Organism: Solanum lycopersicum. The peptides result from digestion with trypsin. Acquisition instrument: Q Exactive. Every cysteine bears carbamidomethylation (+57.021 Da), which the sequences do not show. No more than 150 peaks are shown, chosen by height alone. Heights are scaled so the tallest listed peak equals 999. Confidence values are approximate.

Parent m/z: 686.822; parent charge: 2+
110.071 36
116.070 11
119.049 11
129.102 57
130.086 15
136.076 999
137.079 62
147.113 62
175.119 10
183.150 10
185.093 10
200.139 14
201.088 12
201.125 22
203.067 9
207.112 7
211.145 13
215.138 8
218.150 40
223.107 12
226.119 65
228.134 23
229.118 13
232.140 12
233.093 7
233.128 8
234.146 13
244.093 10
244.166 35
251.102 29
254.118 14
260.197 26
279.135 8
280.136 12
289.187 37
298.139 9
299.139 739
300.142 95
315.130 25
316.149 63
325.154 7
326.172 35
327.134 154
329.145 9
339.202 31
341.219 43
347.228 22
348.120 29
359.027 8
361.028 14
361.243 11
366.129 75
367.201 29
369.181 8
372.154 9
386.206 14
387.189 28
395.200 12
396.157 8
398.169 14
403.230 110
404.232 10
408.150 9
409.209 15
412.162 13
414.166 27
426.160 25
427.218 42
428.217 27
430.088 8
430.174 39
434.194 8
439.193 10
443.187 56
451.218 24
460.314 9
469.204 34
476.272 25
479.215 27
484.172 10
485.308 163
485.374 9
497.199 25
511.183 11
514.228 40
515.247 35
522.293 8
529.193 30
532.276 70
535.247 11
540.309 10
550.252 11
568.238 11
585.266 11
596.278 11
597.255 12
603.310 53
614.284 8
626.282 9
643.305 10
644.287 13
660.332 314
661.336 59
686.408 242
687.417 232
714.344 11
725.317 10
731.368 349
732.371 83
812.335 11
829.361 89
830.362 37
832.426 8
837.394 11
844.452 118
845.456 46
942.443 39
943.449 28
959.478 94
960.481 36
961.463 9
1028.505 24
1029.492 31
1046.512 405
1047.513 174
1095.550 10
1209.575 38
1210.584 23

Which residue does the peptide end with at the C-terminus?
It is lysine (K).

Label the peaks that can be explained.
m/z 129.102: y1-H2O
m/z 130.086: y1-NH3
m/z 136.076: imm(Y)
m/z 137.079: imm(Y) 13C
m/z 147.113: y1
m/z 200.139: y2-H2O
m/z 201.088: internal-AE
m/z 201.125: y2-NH3
m/z 203.067: internal-SD
m/z 218.150: y2
m/z 223.107: internal-YS-CO
m/z 229.118: internal-DL
m/z 233.093: internal-YS-H2O
m/z 244.093: internal-EN
m/z 251.102: internal-YS
m/z 289.187: y3
m/z 298.139: internal-SDL-H2O
m/z 299.139: a2
m/z 300.142: a2 13C
m/z 315.130: internal-AEN
m/z 316.149: internal-SDL
m/z 327.134: b2
m/z 329.145: internal-AGAE
m/z 348.120: internal-YSD-H2O
m/z 366.129: internal-YSD
m/z 372.154: internal-GAEN
m/z 386.206: y4-NH3
m/z 387.189: internal-SDLA
m/z 396.157: b3-H2O
m/z 403.230: y4
m/z 404.232: y4 13C
m/z 414.166: b3
m/z 479.215: internal-YSDL
m/z 511.183: b4-H2O
m/z 515.247: y5-NH3
m/z 529.193: b4
m/z 532.276: y5
m/z 603.310: y6
m/z 643.305: y7-NH3
m/z 660.332: y7
m/z 661.336: y7 13C
m/z 714.344: y8-NH3
m/z 731.368: y8
m/z 732.371: y8 13C
m/z 844.452: y9
m/z 845.456: y9 13C
m/z 959.478: y10
m/z 960.481: y10 13C
m/z 1028.505: y11-H2O
m/z 1029.492: y11-NH3
m/z 1046.512: y11
m/z 1047.513: y11 13C
m/z 1209.575: y12
m/z 1210.584: y12 13C

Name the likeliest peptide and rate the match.
1. YYSDLAGAENAAK | 99%

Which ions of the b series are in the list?
b2, b3 and b4.

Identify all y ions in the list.
y1, y2, y3, y4, y5, y6, y7, y8, y9, y10, y11 and y12.

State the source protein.
Phosphorus transporter (LOC101258422, K4BDP2), residues 143 to 155.